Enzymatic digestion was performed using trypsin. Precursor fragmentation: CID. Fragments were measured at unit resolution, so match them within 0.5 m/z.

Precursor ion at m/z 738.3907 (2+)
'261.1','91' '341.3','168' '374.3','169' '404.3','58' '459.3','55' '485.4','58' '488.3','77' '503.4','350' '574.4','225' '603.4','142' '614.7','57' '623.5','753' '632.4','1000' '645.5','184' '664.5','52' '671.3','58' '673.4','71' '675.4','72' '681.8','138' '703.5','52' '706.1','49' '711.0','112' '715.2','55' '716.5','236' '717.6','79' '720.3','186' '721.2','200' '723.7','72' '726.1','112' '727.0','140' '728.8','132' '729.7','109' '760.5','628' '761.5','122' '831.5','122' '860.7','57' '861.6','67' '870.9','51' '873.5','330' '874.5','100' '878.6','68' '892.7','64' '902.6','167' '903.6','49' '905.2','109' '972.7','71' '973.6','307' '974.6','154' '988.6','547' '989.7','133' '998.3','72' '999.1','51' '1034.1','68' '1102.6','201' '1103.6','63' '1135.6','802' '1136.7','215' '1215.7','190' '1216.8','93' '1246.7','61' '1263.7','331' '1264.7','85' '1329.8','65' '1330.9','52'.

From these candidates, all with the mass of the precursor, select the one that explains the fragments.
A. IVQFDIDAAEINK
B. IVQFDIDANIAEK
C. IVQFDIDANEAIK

The answer is A.

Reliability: almost certain
Ion assignments:
  261.1 y2
  341.3 b3
  374.3 y3
  485.4 y4-H2O
  488.3 b4
  503.4 y4
  574.4 y5
  603.4 b5
  623.5 y11-H2O++
  632.4 y11++
  645.5 y6
  716.5 b6
  717.6 b6 isotope
  760.5 y7
  761.5 y7 isotope
  831.5 b7
  873.5 y8
  874.5 y8 isotope
  902.6 b8
  903.6 b8 isotope
  973.6 b9
  974.6 b9 isotope
  988.6 y9
  989.7 y9 isotope
  1102.6 b10
  1103.6 b10 isotope
  1135.6 y10
  1136.7 y10 isotope
  1215.7 b11
  1216.8 b11 isotope
  1246.7 y11-NH3
  1263.7 y11
  1264.7 y11 isotope
  1329.8 b12
  1330.9 b12 isotope